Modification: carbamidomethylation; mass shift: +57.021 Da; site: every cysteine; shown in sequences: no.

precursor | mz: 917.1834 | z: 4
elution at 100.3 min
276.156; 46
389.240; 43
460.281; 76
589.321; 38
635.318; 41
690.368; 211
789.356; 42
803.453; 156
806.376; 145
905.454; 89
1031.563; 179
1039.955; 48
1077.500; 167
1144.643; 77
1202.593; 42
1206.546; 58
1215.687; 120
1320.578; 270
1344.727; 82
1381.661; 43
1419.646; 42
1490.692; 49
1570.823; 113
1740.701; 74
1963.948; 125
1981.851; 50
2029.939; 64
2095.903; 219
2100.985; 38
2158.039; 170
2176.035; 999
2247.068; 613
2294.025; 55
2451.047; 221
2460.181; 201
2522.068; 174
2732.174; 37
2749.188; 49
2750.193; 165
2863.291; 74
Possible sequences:
1. KYGQSAGNVGDEGGVAPDIQNPEEALDLITEAIEK with a calcium ion in place of two protons (+37.947 Da); the site is not settled (90%)
From protein: Enolase (SMACR_00379, A0A8S8ZQ61) | Protein positions: 200-234 | Organism: Sordaria macrospora
Assigned peaks:
y2+ 276.156
y3+ 389.240
y4+ 460.281
y5+ 589.321
b6+ 635.318
y6+ 690.368
b8-NH3+ 789.356
y7+ 803.453
b8+ 806.376
b9+ 905.454
y9+ 1031.563
b21-NH3++ 1039.955
b11+ 1077.500
y10+ 1144.643
b12+ 1206.546
y11+ 1215.687
b14+ 1320.578
y12+ 1344.727
b15+ 1419.646
b16+ 1490.692
y14+ 1570.823
b18+ 1740.701
b20+ 1981.851
b21+ 2095.903
y19-H2O+ 2158.039
y19+ 2176.035
y20+ 2247.068
b24+ 2451.047
y23+ 2460.181
b25+ 2522.068
b27-H2O+ 2732.174
b27+ 2750.193
b28+ 2863.291

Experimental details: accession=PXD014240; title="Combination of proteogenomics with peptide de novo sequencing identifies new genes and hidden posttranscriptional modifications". The biological material was derived from Sordaria macrospora. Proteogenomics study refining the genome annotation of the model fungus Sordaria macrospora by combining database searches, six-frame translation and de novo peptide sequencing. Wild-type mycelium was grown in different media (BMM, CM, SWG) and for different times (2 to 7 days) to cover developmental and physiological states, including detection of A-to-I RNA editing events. Sample details: strain: R19027 (wild type); genotype: wild type; genome: PRJNA391581; material: mycelium; time: 7 days; medium: BMM liquid medium; method: trypsin digestion, pH 8. The digestion used trypsin.